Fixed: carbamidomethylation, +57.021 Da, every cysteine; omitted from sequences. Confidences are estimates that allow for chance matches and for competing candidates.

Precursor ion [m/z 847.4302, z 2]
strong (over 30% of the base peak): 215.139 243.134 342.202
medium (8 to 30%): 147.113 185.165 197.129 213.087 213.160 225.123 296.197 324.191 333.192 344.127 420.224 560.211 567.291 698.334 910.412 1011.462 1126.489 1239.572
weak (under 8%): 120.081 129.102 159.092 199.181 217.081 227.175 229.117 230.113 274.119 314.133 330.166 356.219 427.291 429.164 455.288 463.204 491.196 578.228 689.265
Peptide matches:
#1 EIVIIDTPDMFSWK, very high, 99%
Molecular formula: C79H120N16O23S | Calculated monoisotopic mass: 1692.8433 Da | Precursor mass error: +1.5 ppm
Assignments:
mz,ion
147.113,y1
333.192,y2
420.224,y3
567.291,y4
698.334,y5
910.412,y7
1011.462,y8
1126.489,y9
1239.572,y10
243.134,b2
342.202,b3
455.288,b4
129.102,y1-H2O
225.123,b2-H2O
324.191,b3-H2O
215.139,a2
427.291,a4
185.165,internal IV-CO
199.181,internal II-CO
213.087,internal PD
213.160,internal IV
217.081,internal DT
227.175,internal II
229.117,internal ID
274.119,internal SW
314.133,internal DTP
330.166,internal IDT
344.127,internal PDM
429.164,internal DTPD
491.196,internal PDMF
578.228,internal PDMFS
120.081,F immonium
159.092,W immonium

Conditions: Dissociation method: HCD. Source: synthetic peptides.